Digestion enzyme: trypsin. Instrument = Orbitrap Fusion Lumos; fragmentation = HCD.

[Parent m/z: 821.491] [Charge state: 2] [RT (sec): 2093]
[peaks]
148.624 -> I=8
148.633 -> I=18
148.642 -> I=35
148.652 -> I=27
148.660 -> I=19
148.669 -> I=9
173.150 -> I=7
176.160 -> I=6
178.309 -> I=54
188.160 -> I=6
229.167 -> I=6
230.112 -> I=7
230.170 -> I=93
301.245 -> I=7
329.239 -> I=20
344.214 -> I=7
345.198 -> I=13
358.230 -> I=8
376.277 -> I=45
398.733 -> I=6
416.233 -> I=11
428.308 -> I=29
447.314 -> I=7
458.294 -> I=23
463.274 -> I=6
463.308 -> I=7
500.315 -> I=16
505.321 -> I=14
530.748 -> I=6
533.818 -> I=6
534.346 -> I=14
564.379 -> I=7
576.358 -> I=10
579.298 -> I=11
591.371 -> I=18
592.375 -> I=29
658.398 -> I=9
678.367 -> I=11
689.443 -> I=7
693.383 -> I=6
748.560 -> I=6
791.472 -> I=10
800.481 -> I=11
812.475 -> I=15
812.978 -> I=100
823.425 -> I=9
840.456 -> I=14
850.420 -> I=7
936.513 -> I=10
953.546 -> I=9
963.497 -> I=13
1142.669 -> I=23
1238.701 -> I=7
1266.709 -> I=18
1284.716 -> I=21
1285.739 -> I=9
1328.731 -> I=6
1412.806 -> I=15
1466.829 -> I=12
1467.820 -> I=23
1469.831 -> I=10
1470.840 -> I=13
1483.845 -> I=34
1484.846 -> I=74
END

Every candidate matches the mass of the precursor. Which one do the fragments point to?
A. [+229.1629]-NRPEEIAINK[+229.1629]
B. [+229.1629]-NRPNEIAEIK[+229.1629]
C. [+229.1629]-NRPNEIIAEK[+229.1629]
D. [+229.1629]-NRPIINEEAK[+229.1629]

Candidate C, [+229.1629]-NRPNEIIAEK[+229.1629].

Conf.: 99%
Identified fragments: y1+ 376.277; y2+ 505.321; y3+ 576.358; y4+ 689.443; y8+ 1142.669; b1+ 344.214; b2+ 500.315; b5+ 840.456; b6+ 953.546; b7++ 533.818; b9+ 1266.709; b5-NH3+ 823.425; b6-NH3+ 936.513; precursor-NH3++ 812.978; tag ion 230.170